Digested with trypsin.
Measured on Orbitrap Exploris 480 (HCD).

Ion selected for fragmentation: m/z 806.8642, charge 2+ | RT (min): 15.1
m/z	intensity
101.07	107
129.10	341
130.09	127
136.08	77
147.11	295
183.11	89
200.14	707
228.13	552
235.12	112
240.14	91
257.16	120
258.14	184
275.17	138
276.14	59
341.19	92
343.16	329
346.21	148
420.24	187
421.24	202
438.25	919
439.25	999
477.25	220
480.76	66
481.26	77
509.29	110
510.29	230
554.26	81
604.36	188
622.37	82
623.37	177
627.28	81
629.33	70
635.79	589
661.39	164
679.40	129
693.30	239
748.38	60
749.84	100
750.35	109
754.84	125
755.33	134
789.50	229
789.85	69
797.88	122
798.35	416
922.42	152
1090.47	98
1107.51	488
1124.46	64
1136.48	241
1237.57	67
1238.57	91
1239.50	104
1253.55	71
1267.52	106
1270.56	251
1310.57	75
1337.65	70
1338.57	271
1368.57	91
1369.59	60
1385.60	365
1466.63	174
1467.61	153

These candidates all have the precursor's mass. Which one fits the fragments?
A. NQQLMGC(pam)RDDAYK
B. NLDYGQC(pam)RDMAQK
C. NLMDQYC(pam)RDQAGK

B, i.e. NLDYGQC(pam)RDMAQK.

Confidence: strong, 90%
Matched peaks:
147.11  y_1
275.17  y_2
346.21  y_3
477.25  y_4
748.38  y_6
922.42  y_7
1107.51  y_9
554.26  y_9 2+
1270.56  y_10
635.79  y_10 2+
1385.60  y_11
693.30  y_11 2+
749.84  y_12 2+
228.13  b_2
343.16  b_3
1136.48  b_9
1267.52  b_10
1338.57  b_11
1466.63  b_12
129.10  y_1-H2O
130.09  y_1-NH3
257.16  y_2-H2O
258.14  y_2-NH3
1090.47  y_9-NH3
1253.55  y_10-NH3
627.28  y_10-NH3 2+
1368.57  y_11-NH3
200.14  a_2
1310.57  a_11
798.35  prec-NH3 2+
101.07  Q immonium
136.08  Y immonium